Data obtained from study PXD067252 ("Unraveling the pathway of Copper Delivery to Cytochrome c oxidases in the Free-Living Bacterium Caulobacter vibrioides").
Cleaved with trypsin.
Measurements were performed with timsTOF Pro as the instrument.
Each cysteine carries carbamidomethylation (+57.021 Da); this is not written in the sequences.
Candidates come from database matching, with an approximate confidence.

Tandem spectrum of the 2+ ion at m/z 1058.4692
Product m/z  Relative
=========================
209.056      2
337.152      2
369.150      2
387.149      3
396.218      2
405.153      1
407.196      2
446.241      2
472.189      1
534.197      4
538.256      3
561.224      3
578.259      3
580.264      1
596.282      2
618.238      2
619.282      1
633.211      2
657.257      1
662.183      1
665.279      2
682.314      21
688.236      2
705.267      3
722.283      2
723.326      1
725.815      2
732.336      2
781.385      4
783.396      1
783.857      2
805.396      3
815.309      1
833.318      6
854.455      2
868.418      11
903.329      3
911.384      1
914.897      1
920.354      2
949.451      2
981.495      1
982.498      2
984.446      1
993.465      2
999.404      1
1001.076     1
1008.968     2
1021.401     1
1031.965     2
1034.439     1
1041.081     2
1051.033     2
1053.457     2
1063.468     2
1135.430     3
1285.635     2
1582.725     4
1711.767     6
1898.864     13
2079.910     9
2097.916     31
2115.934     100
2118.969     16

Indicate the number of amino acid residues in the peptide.
Number of residues: 19.

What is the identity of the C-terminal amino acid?
K, that is, lysine.

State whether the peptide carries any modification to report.
Negative.

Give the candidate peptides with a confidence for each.
  MSWENGQSTNLSVSGNYNK [99%]

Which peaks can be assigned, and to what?
precursor = 2115.934, y(6) = 682.314, y(8) = 868.418, y(16) = 1711.767, b(7) = 833.318, y(7) = 781.385, b(4) = 534.197, y(15) = 1582.725, y(5)-NH3 = 578.259, b(3)-H2O = 387.149, b(10) = 1135.430, b(6) = 705.267, b(8)-NH3 = 903.329, y(4) = 538.256, b(6)-NH3 = 688.236, b(8) = 920.354, y(6)-NH3 = 665.279, y(17)²⁺ = 949.451, y(3)-NH3 = 407.196, b(9) = 1021.401, b(3) = 405.153, b(7)-H2O = 815.309, y(18)-NH3²⁺ = 984.446, y(9) = 981.495

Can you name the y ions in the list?
y4, y6, y7, y8, y9, y15, y16 and y17.

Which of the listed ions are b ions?
b3, b4, b6, b7, b8, b9 and b10.

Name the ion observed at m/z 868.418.
The signal at m/z 868.418 is annotated y(8): the last 8 residues (SVSGNYNK), charge 1+.